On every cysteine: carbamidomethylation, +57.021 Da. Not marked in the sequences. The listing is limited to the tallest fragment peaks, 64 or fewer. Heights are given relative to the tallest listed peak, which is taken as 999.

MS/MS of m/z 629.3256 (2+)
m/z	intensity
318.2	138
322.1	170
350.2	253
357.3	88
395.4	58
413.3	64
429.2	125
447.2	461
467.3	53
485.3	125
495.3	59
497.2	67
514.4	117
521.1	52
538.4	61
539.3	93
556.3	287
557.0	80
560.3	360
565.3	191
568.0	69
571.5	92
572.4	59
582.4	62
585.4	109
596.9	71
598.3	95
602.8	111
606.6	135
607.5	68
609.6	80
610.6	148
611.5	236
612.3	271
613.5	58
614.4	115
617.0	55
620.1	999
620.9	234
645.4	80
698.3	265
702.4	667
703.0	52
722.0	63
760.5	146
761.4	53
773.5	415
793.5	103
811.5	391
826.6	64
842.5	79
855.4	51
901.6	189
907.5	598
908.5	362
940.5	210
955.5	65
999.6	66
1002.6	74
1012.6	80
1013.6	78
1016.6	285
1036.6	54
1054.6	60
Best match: GAIDQAAALENGK, very strong, 99%
Molecular formula: C52H88N16O20
Calculated monoisotopic mass: 1256.6361 Da
Precursor error: +0.5 ppm
Bonds covered: 9 of 12
Source protein: Cell wall-associated protease (wprA, P54423)
Residues: 33-45
Observed mass: 1256.637 Da
Specificity: one end was not made by the enzyme
Residues whose order the peaks leave open: G1-A2, G12-K13
Identified fragments: 318.2 -> y3+, 357.3 -> b4+, 429.2 -> y4-H2O+, 447.2 -> y4+, 467.3 -> b5-H2O+, 485.3 -> b5+, 538.4 -> b6-H2O+, 539.3 -> b6-NH3+, 556.3 -> b6+, 560.3 -> y5+, 565.3 -> y11++, 614.4 -> y6-NH3+, 620.1 -> p-H2O++, 698.3 -> b8+, 702.4 -> y7+, 773.5 -> y8+, 793.5 -> b9-H2O+, 811.5 -> b9+, 901.6 -> y9+, 940.5 -> b10+, 999.6 -> y10-NH3+, 1016.6 -> y10+, 1036.6 -> b11-H2O+, 1054.6 -> b11+

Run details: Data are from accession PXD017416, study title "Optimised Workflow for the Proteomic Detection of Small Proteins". The sample was obtained from Bacillus subtilis subsp. subtilis str. 168. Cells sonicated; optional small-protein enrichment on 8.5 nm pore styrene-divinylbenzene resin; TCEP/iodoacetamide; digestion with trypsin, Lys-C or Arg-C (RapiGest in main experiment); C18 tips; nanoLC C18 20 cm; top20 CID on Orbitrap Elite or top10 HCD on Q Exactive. Enzyme: trypsin. Ion dissociation was performed by CID. Low-resolution MS/MS; allow 0.5 m/z on fragment masses.